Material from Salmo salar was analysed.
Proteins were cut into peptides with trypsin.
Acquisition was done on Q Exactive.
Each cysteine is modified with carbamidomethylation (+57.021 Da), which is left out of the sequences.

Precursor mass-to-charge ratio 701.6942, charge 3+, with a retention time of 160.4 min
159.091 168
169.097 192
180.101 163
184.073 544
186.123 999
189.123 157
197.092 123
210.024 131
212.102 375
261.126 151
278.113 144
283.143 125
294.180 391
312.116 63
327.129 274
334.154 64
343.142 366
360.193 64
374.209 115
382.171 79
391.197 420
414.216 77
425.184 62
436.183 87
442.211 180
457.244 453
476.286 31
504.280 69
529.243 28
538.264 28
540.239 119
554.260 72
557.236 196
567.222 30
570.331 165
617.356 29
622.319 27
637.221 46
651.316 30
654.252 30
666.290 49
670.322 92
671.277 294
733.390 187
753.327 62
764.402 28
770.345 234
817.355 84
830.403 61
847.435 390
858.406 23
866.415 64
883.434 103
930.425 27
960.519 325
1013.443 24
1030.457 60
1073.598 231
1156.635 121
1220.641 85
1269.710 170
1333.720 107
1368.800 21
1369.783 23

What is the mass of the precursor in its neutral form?
It is 2102.061 Da, since (m/z − 1.00728) × 3 gives that value.

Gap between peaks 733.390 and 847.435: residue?
Difference 114.045, in line with asparagine (N) (residue mass 114.043).

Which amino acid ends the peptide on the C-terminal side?
Lysine [K].

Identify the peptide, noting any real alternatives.
NVDPNMVLM[Oxidation]LLNYLYFK (high)

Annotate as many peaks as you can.
186.12	a2
197.09	b2-NH3
212.10	internal PN
261.13	internal LM[Oxidation]
278.11	internal NY
294.18	y2
312.12	b3-NH3
327.13	internal DPN
343.14	internal PNM
360.19	internal VLM[Oxidation]
374.21	internal LM[Oxidation]L
391.20	internal LNY
442.21	internal PNMV
457.24	y3
504.28	internal LLNY
540.24	b5
554.26	internal NYLY
570.33	y4
654.25	b6-NH3
671.28	b6
733.39	y5
753.33	b7-NH3
770.35	b7
830.40	y6-NH3
847.44	y6
866.42	b8-NH3
883.43	b8
960.52	y7
1013.44	b9-NH3
1030.46	b9
1073.60	y8
1156.64	y9-CH4SO
1220.64	y9
1333.72	y10

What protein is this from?
Heparin cofactor 2 (LOC106603687, A0A1S3RLE8), residues 294 to 310.

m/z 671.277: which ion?
m/z 671.277 is labelled b6, which refers to the first 6 residues (NVDPNM), charge 1+.